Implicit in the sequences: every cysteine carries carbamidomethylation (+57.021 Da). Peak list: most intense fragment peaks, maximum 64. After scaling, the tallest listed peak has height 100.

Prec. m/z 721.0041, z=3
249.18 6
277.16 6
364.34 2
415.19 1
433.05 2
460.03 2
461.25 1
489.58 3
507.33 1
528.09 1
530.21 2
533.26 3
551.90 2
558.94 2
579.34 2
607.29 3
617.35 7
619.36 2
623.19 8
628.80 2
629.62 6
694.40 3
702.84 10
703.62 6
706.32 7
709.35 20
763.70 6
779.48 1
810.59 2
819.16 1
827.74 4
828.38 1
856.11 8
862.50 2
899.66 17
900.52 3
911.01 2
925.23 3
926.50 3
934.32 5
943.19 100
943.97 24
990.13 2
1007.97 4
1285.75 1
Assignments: 617.35 y5; 558.94 y9++; 856.11 y14++; 899.66 y15++; 943.19 y16++; 277.16 b2; 364.34 b3; 619.36 b6-NH3; 249.18 a2; 623.19 y16-H2O+++ or y10-H2O++
ID: FESSGQDM[Oxidation]FRETIQNLSR
Confidence: 99%
Next best: none
PTMs: oxidation on M8
Molecular formula: C90H141N27O33S
Calculated mass: 2159.9906 Da
Error: -0.1 ppm
Intensity explained: 53%
Backbone bonds with an ion: 5 of 17
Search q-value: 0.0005
Source protein: Thyroid receptor-interacting protein 11 (TRIP11, Q15643)
Protein positions: 1147-1164
Precursor neutral mass: 2159.990 Da
Order not shown by the fragments: F1-E2, G5-F9, R10-I13, Q14-R18

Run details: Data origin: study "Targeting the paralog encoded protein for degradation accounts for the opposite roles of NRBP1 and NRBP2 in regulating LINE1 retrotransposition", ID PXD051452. The sample is from Homo sapiens. The sample: strain: MCF-7; material: cells; extract: immunoprecipitate, in-gel trypsin digest. Peptides were produced with trypsin as the protease. Expect fragment mass errors of up to 0.5 m/z.